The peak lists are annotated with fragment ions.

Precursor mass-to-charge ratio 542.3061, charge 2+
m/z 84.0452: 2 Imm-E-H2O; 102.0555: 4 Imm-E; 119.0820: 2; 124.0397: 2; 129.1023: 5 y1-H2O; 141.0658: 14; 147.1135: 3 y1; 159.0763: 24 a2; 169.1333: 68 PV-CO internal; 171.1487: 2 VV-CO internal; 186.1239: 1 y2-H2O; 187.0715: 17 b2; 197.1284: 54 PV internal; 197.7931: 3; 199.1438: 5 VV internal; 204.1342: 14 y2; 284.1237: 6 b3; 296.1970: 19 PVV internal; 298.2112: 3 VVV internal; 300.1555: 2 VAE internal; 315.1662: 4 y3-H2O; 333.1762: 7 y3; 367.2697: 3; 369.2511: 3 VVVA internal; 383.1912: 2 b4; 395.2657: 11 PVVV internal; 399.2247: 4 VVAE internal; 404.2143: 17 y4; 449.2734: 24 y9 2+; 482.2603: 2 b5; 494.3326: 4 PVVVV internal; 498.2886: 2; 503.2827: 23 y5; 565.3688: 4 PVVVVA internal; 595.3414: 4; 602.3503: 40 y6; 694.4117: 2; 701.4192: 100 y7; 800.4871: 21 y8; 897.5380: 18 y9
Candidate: GEPVVVVAEGK (confident)
PTMs: none; Monoisotopic mass: 1082.5972 Da; Mass error: +0.4 ppm; Cleavages seen: 9 of 10; Source protein: Translation machinery-associated protein 20 (SMACR_03761, A0A8S8ZH57); Protein positions: 167-177; Organism: Sordaria macrospora; Neutral mass: 1082.598 Da; Stretches of unproven order: G1-E2

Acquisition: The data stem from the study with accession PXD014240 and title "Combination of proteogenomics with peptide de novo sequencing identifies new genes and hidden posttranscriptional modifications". The sample material stems from Sordaria macrospora. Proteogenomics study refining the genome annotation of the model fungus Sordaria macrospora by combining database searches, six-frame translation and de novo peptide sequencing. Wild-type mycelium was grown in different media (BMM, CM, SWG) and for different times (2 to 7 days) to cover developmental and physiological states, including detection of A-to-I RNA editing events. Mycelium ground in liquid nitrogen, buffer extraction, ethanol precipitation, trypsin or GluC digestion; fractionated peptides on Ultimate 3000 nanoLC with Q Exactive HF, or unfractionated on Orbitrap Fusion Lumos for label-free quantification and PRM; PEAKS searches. Sample details: strain: R19027 (wild type); genotype: wild type; genome: PRJNA391581; material: mycelium; time: 7 days; medium: BMM liquid medium; method: trypsin digestion, pH 8. Peptides were generated by digestion with trypsin.